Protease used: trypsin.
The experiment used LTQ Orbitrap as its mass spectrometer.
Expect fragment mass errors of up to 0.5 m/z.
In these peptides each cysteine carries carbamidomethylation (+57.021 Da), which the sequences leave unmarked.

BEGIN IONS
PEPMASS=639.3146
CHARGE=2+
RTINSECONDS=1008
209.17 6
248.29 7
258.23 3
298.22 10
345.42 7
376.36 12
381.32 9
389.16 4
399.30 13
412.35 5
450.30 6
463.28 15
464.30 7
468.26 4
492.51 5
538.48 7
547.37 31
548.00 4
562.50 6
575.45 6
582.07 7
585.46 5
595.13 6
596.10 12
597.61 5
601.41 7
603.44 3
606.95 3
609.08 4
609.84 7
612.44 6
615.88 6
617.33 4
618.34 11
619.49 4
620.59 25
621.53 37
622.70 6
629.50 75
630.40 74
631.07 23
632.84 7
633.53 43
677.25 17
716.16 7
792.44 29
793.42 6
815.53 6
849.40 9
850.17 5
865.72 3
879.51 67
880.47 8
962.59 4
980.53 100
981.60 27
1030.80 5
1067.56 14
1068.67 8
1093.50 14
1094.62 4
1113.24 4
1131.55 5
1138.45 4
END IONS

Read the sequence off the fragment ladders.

The precursor at m/z 639.3146, charge 2+, has a neutral mass of 1276.615 Da.

From a start of water plus a proton (19.018), the y ions read from the C-terminal end:
y2 248.29: +229.27 = a gap (could be D + N, or K/Q + T, in either order)
y 376.36: +128.07 = a gap (could be K/Q, or A + G, in either order)
y 463.28: +86.92 = S
y 562.50: +99.22 = V
y 677.25: +114.75 = D
y 792.44: +115.19 = D
y 879.51: +87.07 = S
y 980.53: +101.02 = T
y 1093.50: +112.97 = L/I
Subtracting the last y ion from MH+: 184.12 = a gap (could be A + L/I, or P + S, in either order)

From the N-terminus, the b series, with one proton (1.007) as its origin:
b 298.22: +297.21 = a gap (could be C(+57.02) + H, in either order)
b 399.30: +101.08 = T
b 601.41: +202.11 = a gap (could be A + M, or D + S, or T + T, in either order)
b 815.53: +214.12 = a gap (could be D + V, or L/I + T, in either order)
b 1131.55: +316.02 = a gap (could be C(+57.02) + R, in either order)
From the end of the b ladder to the whole peptide (MH+, less water): 128.06 = K/Q

The complement of y 248.29 lies 101.21 from b 1131.55: T

These steps get as far as (184.12 Da)LTSDDVS(128.07 Da)T(K/Q), leaving the gaps open. Read L as L or I.

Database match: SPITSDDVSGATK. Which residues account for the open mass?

SP accounts for the 184.12 gap (calc. 184.085).
GA accounts for the 128.07 gap (calc. 128.059).
The peptide's calculated mass is 1276.615 Da.

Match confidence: very strong
Matched peaks:
  248.29 y2
  376.36 y4
  463.28 y5
  562.50 y6
  677.25 y7
  792.44 y8
  879.51 y9
  980.53 y10
  1093.50 y11
  547.37 y11++
  596.10 y12++
  298.22 b3
  399.30 b4
  601.41 b6
  815.53 b8
  1131.55 b12
  962.59 y10-H2O
  381.32 b4-H2O
  468.26 b5-H2O
  793.42 y8 M+1
  880.47 y9 M+1
  981.60 y10 M+1
  1094.62 y11 M+1